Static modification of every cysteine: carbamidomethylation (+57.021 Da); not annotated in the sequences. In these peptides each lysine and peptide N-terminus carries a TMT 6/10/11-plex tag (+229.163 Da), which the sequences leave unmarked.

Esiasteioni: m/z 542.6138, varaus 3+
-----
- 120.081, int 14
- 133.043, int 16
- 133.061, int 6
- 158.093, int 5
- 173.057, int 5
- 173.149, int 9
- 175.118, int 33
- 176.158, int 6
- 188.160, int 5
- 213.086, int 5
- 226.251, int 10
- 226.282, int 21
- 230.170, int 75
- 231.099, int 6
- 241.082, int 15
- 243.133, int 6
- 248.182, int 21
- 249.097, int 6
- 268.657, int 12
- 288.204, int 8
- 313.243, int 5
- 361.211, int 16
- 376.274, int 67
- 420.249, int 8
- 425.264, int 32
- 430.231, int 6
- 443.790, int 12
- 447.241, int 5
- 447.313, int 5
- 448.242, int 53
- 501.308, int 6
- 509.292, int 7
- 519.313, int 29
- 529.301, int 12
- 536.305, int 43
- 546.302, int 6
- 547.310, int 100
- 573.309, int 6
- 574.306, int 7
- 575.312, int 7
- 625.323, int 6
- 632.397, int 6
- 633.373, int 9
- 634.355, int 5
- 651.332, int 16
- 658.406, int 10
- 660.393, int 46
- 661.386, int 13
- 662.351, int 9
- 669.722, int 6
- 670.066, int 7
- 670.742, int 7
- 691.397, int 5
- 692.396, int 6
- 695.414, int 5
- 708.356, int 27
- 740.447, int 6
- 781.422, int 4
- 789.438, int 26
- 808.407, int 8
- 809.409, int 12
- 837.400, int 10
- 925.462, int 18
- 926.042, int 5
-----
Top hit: MSVIEEGDCK
Confidence: confident
Could also be: none
Elemental formula: C62[13C]8H118N14[15N]2O23S2; Theoretical neutral mass: 1624.8206 Da; Precursor mass error: -0.6 ppm; Explained intensity: 59%; From protein: Glycogen phosphorylase, brain form (PYGB, P11216); Taxon: Homo sapiens; Residues the ladder does not order: none
Marked peaks: immonium C(cam) = 133.043, internal-GD = 173.057, intact tag = 230.170, internal-IE = 243.133, y2++ = 268.657, b1 = 361.211, y1 = 376.274, a2 = 420.249, b2-H2O = 430.231, b2 = 448.242, a3 = 519.313, b3-H2O = 529.301, y2 = 536.305, b3 = 547.310, a4 = 632.397, y3 = 651.332, b4 = 660.393, y4 = 708.356, b5 = 789.438, y5 = 837.400

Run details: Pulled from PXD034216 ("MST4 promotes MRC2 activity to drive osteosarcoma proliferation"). Organism: Homo sapiens. Protease for the digest: trypsin. Fragment spectra were generated by HCD and measured on Orbitrap Fusion.